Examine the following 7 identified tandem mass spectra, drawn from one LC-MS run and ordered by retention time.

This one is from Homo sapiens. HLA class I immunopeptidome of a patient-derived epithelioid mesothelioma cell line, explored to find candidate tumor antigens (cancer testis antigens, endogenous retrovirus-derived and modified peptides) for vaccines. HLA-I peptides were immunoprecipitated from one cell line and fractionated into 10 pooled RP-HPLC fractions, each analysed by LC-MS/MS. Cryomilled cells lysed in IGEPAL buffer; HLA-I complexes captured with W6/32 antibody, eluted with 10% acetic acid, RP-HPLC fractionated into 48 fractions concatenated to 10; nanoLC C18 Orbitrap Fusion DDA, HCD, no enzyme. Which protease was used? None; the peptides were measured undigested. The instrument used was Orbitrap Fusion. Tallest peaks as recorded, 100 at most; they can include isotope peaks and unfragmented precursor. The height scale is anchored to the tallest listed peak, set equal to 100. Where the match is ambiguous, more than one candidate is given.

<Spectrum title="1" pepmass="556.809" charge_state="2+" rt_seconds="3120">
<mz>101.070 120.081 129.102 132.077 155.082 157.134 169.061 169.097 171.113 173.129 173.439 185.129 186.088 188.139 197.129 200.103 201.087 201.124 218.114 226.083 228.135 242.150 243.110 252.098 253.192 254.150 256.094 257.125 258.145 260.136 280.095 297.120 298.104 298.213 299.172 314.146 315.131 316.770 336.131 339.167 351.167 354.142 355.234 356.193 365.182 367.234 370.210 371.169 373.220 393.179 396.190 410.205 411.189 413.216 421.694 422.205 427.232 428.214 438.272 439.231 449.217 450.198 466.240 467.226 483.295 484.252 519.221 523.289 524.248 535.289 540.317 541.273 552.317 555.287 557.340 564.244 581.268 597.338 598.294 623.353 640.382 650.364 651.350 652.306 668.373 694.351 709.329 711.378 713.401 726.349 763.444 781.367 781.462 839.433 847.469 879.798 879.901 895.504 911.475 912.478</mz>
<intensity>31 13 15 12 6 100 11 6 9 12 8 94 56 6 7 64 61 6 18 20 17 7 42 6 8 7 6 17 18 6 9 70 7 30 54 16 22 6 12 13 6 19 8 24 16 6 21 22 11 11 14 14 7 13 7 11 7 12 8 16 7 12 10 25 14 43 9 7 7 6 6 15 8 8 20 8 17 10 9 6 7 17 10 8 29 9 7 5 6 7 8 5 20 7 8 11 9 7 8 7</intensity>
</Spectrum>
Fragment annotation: 218.114 = y2+ +QA | 185.129 = b2+ +AL | 298.213 = b3+ +I | 355.234 = b4+ +G | 483.295 = b5+ +Q | 540.317 = b6+ +G | 668.373 = b7+ +Q | 781.462 = b8+ +L | 895.504 = b9+ +N | 200.103 = y2-H2O+ | 201.087 = y2-NH3+ | 314.146 = y3-H2O+ | 315.131 = y3-NH3+ | 427.232 = y4-H2O+ | 428.214 = y4-NH3+ | 523.289 = b6-NH3+ | 650.364 = b7-H2O+ | 651.350 = b7-NH3+ | 763.444 = b8-H2O+ | 157.134 = a2+ | 640.382 = a7+ | 243.110 = int. GQG | 299.172 = int. IGQ | 356.193 = int. QLN | 371.169 = int. GQGQ | 413.216 = int. GQLN | 484.252 = int. QLNQ | 101.070 = Q immonium
Top candidate: ALIGQGQLNQA (confidence 99%)
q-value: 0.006
From protein: Signal recognition particle subunit SRP72 (SRP72, O76094)
Protein's organism: Homo sapiens

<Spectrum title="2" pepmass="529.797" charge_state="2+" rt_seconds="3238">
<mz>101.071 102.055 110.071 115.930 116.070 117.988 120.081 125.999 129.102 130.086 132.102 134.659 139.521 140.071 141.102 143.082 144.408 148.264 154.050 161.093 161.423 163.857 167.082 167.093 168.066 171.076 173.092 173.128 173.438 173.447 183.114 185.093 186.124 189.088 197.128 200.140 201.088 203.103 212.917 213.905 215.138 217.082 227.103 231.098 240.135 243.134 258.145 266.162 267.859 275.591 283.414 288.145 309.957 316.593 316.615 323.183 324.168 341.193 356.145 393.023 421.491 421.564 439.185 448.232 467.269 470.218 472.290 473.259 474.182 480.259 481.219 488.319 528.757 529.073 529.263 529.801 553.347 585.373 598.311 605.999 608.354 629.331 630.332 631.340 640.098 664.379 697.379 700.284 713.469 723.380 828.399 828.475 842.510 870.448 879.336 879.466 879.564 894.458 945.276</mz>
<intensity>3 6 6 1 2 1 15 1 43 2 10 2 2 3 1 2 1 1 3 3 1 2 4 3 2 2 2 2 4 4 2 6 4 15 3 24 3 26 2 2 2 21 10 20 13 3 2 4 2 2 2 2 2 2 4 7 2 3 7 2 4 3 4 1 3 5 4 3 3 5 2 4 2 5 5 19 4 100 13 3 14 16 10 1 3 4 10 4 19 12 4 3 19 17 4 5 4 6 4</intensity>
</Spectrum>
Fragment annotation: 132.102 = y1+ +I | 488.319 = y4+ +SRL | 585.373 = y5+ +P | 713.469 = y6+ +K | 842.510 = y7+ +E | 217.082 = b2+ +SE | 189.088 = a2+ | 323.183 = int. PSR-H2O | 341.193 = int. PSR | 102.055 = E immonium
Top candidate: SEEKPSRLI (confidence 90%)
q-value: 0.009
From protein: RNA-binding protein 6 (RBM6, P78332)
Protein's organism: Homo sapiens

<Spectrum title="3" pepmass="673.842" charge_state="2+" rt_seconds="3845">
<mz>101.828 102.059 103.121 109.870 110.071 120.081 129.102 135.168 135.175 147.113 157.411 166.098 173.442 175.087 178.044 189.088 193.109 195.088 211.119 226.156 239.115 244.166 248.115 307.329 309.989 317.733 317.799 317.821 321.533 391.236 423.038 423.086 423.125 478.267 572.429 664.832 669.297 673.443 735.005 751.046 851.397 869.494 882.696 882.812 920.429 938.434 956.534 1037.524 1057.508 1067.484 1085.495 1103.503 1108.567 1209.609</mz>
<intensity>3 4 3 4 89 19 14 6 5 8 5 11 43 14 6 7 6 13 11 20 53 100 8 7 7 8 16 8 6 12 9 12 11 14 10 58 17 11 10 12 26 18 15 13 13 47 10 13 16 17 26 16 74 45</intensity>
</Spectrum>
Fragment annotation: 147.113 = y1+ +K | 244.166 = y2+ +P | 391.236 = y3+ +F | 478.267 = y4+ +S | 1037.524 = y10+ | 1108.567 = y11+ +A | 1209.609 = y12+ +T | 239.115 = b2+ +HT | 669.297 = b7+ | 129.102 = y1-H2O+ | 226.156 = y2-H2O+ | 851.397 = b9-H2O+ | 938.434 = b10-H2O+ | 1085.495 = b11-H2O+ | 211.119 = a2+ | 664.832 = prec-H2O++ | 110.071 = H immonium | 120.081 = F immonium
Top candidate: HTAGSSQSLSFPK (confidence 99%)
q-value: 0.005
From protein: BLOC-2 complex member HPS5 (HPS5, Q9UPZ3)
Protein's organism: Homo sapiens

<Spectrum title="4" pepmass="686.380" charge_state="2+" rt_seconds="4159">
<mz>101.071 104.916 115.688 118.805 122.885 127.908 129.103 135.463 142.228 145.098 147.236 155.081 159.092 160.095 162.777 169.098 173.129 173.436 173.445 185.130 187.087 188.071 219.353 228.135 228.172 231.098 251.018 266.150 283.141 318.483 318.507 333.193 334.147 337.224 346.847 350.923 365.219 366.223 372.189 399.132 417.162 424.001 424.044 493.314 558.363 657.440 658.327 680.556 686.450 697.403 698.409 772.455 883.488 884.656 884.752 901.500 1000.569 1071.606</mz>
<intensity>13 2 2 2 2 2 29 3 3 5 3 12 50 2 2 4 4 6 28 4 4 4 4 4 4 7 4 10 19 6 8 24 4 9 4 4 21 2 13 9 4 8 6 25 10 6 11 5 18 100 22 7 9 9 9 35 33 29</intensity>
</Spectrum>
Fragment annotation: 558.363 = y5+ | 772.455 = y7+ +DV | 901.500 = y8+ +E | 1000.569 = y9+ +V | 1071.606 = y10+ +A | 372.189 = b4+ | 129.103 = y1-H2O+ | 883.488 = y8-H2O+ | 155.081 = b2-H2O+ | 283.141 = b3-H2O+ | 145.098 = a2+ | 101.071 = Q immonium
Top candidate: ATQAVEDVLNIAK (confidence 99%)
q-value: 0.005
From protein: NAD kinase 2, mitochondrial (NADK2, Q4G0N4)
Protein's organism: Homo sapiens

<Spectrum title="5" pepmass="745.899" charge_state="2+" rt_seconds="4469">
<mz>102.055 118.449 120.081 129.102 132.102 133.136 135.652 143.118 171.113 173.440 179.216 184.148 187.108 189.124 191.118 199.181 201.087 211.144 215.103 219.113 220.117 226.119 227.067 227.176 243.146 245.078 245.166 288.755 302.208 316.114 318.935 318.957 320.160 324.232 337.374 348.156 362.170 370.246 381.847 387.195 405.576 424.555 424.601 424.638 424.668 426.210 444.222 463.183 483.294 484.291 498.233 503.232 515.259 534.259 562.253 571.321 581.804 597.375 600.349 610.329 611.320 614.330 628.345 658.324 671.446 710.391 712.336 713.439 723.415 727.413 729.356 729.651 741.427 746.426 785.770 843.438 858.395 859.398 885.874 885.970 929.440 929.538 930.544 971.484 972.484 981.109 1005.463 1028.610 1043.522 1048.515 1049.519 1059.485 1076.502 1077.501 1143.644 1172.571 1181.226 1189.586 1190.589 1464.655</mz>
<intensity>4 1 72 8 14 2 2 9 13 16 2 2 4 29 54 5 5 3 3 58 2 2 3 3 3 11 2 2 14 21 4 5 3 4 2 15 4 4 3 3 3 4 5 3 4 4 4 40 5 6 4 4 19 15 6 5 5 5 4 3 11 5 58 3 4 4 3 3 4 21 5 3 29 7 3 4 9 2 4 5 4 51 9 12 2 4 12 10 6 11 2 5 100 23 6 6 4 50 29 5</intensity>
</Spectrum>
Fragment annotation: 132.102 = y1+ +L | 189.124 = y2+ +G | 302.208 = y3+ +I | 671.446 = y7+ | 929.538 = y10+ +GSN | 1028.610 = y11+ +V | 1143.644 = y12+ +D | 219.113 = b2+ +FA | 348.156 = b3+ +E | 463.183 = b4+ +D | 562.253 = b5+ +V | 1005.463 = b10+ | 503.232 = b10++ | 1076.502 = b11+ +A | 1189.586 = b12+ +I | 171.113 = y2-H2O+ | 1059.485 = b11-NH3+ | 1172.571 = b12-NH3+ | 191.118 = a2+ | 320.160 = a3+ | 534.259 = a5+ | 187.108 = int. DV-CO | 199.181 = int. II-CO | 201.087 = int. AE | 215.103 = int. DV | 227.067 = int. ED-H2O | 227.176 = int. II | 243.146 = int. NK | 245.078 = int. ED | 316.114 = int. AED | 370.246 = int. KGAI | 102.055 = E immonium | 120.081 = F immonium | 220.117 = b2+ isotope | 930.544 = y10+ isotope | 1077.501 = b11+ isotope | 1190.589 = b12+ isotope
Top candidate: FAEDVGSNKGAIIGL (confidence 99%)
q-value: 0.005
From protein: Amyloid-beta precursor protein (APP, P05067)
Protein's organism: Homo sapiens

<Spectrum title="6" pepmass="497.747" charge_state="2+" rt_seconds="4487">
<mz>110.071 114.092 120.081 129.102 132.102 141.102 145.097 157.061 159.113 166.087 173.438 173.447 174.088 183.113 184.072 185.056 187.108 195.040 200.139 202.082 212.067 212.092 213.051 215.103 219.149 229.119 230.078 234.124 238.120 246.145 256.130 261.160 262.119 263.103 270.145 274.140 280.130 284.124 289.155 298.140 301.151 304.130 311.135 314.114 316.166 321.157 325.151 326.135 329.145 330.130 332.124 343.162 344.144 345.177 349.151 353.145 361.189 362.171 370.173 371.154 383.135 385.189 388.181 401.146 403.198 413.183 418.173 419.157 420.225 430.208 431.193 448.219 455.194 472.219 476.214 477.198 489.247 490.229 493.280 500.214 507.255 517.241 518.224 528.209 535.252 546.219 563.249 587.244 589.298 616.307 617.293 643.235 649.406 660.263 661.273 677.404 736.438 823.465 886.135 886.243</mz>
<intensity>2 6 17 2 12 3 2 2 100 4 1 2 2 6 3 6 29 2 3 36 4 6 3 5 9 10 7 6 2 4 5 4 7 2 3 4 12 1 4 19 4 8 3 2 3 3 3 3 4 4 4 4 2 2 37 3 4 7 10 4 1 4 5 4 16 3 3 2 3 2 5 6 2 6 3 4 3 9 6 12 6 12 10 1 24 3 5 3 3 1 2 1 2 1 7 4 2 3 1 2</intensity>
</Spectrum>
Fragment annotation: 132.102 = y1+ +L | 246.145 = y2+ +N | 187.108 = b2+ +SV | 274.140 = b3+ +S | 388.181 = b4+ +N | 535.252 = b5+ +F | 114.092 = y1-H2O+ | 229.119 = y2-NH3+ | 343.162 = y3-H2O+ | 344.144 = y3-NH3+ | 589.298 = y5-H2O+ | 256.130 = b3-H2O+ | 370.173 = b4-H2O+ | 371.154 = b4-NH3+ | 517.241 = b5-H2O+ | 518.224 = b5-NH3+ | 616.307 = b6-H2O+ | 617.293 = b6-NH3+ | 159.113 = a2+ | 507.255 = a5+ | 301.151 = int. VSN | 329.145 = int. VDN | 349.151 = int. SNF | 361.189 = int. NFV | 362.171 = int. FVD | 448.219 = int. VSNF | 476.214 = int. NFVD | 120.081 = F immonium
Top candidate: SVSNFVDNL (confidence 95%)
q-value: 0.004

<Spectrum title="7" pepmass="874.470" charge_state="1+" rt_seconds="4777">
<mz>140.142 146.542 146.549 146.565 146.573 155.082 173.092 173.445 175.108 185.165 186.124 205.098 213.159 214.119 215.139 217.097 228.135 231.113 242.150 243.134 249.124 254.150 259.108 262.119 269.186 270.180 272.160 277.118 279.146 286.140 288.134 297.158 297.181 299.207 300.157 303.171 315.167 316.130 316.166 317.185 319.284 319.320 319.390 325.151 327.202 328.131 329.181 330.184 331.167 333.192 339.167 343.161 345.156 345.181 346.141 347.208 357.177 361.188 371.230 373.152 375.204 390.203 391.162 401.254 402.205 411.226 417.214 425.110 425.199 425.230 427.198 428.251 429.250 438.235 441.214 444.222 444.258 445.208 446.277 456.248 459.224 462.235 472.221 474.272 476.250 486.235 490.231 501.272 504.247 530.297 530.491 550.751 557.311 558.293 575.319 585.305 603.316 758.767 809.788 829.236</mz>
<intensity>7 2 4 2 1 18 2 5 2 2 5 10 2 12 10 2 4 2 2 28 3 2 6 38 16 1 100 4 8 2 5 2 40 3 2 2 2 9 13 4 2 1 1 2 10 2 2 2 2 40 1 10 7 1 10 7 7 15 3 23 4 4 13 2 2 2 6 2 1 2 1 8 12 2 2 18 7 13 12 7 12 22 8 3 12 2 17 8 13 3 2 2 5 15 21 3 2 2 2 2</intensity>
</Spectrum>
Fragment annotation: 175.108 = y2+ +GV | 272.160 = y3+ +P | 371.230 = y4+ +V | 428.251 = y5+ +G | 243.134 = b2+ +LE | 390.203 = b3+ +F | 504.247 = b5+ +GG | 603.316 = b6+ +V | 254.150 = y3-H2O+ | 486.235 = b5-H2O+ | 585.305 = b6-H2O+ | 215.139 = a2+ | 476.250 = a5+ | 575.319 = a6+ | 214.119 = int. GGV | 262.119 = int. FGG | 361.188 = int. FGGV | 391.162 = int. EFGG
Top candidate: LEFGGVPGV (confidence 95%)
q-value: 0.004
From protein: Delta(14)-sterol reductase LBR (LBR, Q14739)
Protein's organism: Homo sapiens